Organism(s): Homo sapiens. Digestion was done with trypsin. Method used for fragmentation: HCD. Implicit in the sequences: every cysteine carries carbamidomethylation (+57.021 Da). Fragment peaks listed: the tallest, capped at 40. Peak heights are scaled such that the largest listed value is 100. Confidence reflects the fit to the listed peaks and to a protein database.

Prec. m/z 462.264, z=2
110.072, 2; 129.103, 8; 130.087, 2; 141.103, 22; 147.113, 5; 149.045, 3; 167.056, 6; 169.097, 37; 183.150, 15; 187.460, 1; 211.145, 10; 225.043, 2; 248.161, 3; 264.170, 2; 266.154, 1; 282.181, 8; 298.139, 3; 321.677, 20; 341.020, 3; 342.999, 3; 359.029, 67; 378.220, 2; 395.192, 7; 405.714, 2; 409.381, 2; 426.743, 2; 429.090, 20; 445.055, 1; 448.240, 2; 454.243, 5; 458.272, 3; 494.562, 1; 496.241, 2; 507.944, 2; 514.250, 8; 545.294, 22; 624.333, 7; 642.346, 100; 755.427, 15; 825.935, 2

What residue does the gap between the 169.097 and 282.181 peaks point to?
It works out to 113.084, which fits leucine or isoleucine (L/I) (residue mass 113.084).

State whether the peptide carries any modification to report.
No modifications to list.

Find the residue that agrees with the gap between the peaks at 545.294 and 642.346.
For a gap of 97.052, the match is proline (P), with residue mass 97.053.

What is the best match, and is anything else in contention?
APLPPAETK
Reliability: near certain

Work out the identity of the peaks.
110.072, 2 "?"; 129.103, 8 "y1-H2O"; 130.087, 2 "y1-NH3"; 141.103, 22 "a2"; 147.113, 5 "y1"; 149.045, 3 "?"; 167.056, 6 "?"; 169.097, 37 "b2"; 183.150, 15 "int PL-CO"; 187.460, 1 "?"; 211.145, 10 "int PL"; 225.043, 2 "?"; 248.161, 3 "y2"; 264.170, 2 "b3-H2O"; 266.154, 1 "?"; 282.181, 8 "b3"; 298.139, 3 "int PAE"; 321.677, 20 "y6 2+"; 341.020, 3 "?"; 342.999, 3 "?"; 359.029, 67 "?"; 378.220, 2 "y7 2+"; 395.192, 7 "int PPAE"; 405.714, 2 "?"; 409.381, 2 "?"; 426.743, 2 "y8 2+"; 429.090, 20 "?"; 445.055, 1 "?"; 448.240, 2 "y4"; 454.243, 5 "?"; 458.272, 3 "b5-H2O"; 494.562, 1 "?"; 496.241, 2 "int PPAET"; 507.944, 2 "?"; 514.250, 8 "?"; 545.294, 22 "y5"; 624.333, 7 "y6-H2O"; 642.346, 100 "y6"; 755.427, 15 "y7"; 825.935, 2 "?"